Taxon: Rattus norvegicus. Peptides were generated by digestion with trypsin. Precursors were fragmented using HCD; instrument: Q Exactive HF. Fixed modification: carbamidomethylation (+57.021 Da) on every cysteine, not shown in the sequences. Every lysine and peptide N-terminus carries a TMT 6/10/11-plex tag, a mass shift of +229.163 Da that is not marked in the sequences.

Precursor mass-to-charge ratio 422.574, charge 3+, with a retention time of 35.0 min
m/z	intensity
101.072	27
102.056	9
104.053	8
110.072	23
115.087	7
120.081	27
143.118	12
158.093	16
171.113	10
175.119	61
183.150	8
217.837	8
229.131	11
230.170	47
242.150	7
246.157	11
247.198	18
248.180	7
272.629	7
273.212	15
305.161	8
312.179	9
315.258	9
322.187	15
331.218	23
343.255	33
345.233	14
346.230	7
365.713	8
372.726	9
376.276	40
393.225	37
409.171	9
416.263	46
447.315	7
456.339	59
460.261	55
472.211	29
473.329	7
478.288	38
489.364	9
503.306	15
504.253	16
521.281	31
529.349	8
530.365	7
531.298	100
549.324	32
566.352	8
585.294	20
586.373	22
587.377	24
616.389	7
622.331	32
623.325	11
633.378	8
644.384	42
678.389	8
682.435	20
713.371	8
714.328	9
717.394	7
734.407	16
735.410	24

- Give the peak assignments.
  175.119 y1
322.187 y2
393.225 y3
521.281 y4
622.331 y5
735.410 y6
331.218 b1
460.261 b2
531.298 b3
644.384 b4
158.093 y1-NH3
305.161 y2-NH3
504.253 y4-NH3
503.306 a3
616.389 a4
101.072 imm(Q)
102.056 imm(E)
120.081 imm(F)
230.170 cleaved tag

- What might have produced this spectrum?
  TEALTQAFR [very high, 99%]
Likely interfering peptide: TFAQGLAVAR (3+, m/z 421.59): y2 246.157, y4 416.263, b2 478.288, y5 529.349, b3 549.324, b5 734.407